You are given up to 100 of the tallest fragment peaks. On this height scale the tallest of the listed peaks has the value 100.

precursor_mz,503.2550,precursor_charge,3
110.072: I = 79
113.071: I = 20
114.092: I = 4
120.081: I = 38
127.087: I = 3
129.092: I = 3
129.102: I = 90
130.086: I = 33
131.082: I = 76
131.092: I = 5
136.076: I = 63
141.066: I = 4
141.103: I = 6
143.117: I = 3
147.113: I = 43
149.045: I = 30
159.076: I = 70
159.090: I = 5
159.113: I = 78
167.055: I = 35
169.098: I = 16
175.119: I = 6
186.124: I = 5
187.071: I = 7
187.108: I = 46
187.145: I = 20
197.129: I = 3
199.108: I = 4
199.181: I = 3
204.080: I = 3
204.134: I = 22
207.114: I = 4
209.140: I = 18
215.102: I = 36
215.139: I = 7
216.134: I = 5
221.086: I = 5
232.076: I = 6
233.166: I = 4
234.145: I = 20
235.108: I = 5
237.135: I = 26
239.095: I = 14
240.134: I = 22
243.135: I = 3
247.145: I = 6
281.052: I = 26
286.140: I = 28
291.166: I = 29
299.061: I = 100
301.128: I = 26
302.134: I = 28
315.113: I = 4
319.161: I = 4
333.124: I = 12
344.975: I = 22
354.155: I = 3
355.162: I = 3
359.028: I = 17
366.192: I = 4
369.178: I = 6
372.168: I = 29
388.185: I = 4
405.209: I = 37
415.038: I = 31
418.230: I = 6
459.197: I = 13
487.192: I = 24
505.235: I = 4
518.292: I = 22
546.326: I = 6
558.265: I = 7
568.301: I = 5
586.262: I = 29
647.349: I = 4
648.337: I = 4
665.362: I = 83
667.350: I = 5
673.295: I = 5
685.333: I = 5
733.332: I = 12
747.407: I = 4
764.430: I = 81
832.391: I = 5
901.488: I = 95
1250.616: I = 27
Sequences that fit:
* ASVDAYHVFINGSK (prob. 99%)
Precursor error: -2.3 ppm
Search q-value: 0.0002
Measured neutral mass: 1506.743 Da
Ion assignments: [(147.113, "y(1)+"), (234.145, "y(2)+"), (291.166, "y(3)+"), (405.209, "y(4)+"), (518.292, "y(5)+"), (665.362, "y(6)+"), (764.430, "y(7)+"), (901.488, "y(8)+"), (568.301, "y(10)++"), (1250.616, "y(11)+"), (159.076, "b(2)+"), (129.102, "y(1)-H2O+"), (130.086, "y(1)-NH3+"), (216.134, "y(2)-H2O+"), (388.185, "y(4)-NH3+"), (647.349, "y(6)-H2O+"), (648.337, "y(6)-NH3+"), (747.407, "y(7)-NH3+"), (141.066, "b(2)-H2O+"), (240.134, "b(3)-H2O+"), (355.162, "b(4)-H2O+"), (131.082, "a(2)+"), (159.113, "SV-CO internal"), (169.098, "SV-H2O internal"), (187.071, "DA internal"), (187.108, "SV internal"), (207.114, "AY-CO internal"), (209.140, "HV-CO internal"), (215.102, "VD internal"), (235.108, "AY internal"), (237.135, "HV internal"), (247.145, "VF internal"), (286.140, "VDA internal"), (301.128, "YH internal"), (302.134, "SVD internal"), (372.168, "AYH internal"), (487.192, "DAYH internal"), (110.072, "imm(H)"), (120.081, "imm(F)"), (136.076, "imm(Y)"), (131.092, "y(1)-NH3+ iso1")]

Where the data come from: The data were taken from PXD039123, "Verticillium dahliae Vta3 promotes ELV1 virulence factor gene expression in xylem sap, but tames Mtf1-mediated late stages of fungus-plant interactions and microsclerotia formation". Sample: Verticillium dahliae JR2. The study examines how the transcription factor Vta3 of the tomato wilt fungus Verticillium dahliae controls virulence genes and the regulator Mtf1. For proteomics, GFP-Trap pull-downs from the wild type, a free-GFP strain and a Vta3-GFP strain tested whether Mtf1 co-purifies with Vta3. Experimental condition: strain: JR2; material: mycelium; medium: potato dextrose medium; time: 5 days growth; extract: GFP-Trap pull-down eluate. The digest was prepared with trypsin. Acquisition was done on Q Exactive HF. Fragment peaks have been charge-reduced to 1+ wherever their charge could be determined.